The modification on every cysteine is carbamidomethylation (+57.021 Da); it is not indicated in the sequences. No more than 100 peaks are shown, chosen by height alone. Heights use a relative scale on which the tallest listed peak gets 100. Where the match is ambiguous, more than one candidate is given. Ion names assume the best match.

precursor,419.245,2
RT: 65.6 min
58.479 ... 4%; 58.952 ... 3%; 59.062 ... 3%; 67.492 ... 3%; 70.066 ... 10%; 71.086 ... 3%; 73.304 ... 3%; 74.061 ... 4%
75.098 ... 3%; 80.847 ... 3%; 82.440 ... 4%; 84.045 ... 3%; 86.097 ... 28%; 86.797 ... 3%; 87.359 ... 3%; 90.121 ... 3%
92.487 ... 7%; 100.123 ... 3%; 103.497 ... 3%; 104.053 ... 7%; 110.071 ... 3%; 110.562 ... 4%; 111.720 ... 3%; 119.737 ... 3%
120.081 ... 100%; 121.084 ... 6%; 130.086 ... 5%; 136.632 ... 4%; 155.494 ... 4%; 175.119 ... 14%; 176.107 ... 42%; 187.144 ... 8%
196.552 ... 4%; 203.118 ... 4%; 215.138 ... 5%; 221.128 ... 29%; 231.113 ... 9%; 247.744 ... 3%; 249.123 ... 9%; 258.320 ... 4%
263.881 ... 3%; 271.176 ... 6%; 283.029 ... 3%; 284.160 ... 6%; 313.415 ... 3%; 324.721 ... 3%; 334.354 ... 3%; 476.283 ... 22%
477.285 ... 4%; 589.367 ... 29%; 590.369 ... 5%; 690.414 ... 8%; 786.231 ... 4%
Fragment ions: 175.12 -> y(1) +R, 476.28 -> y(4) +STL, 589.37 -> y(5) +L, 690.41 -> y(6) +T, 249.12 -> b(2) +FT, 271.18 -> y(2)-NH3, 231.11 -> b(2)-H2O, 221.13 -> a(2), 187.14 -> int TL-CO, 215.14 -> int TL, 74.06 -> immonium T, 86.10 -> immonium L/I, 120.08 -> immonium F, 121.08 -> immonium F+i, 477.29 -> y(4)+i, 590.37 -> y(5)+i
Proposed peptide: FTLSTLR - secure
Mods: none
Explained intensity: 61%
Residues whose order the peaks leave open: S4-L6

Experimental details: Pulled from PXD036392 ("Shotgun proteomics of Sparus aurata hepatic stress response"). The analysed material came from Sparus aurata. The sample: material: liver; trial: overcrowding; time: 54 days. Proteolysis: trypsin. Instrument | Q Exactive.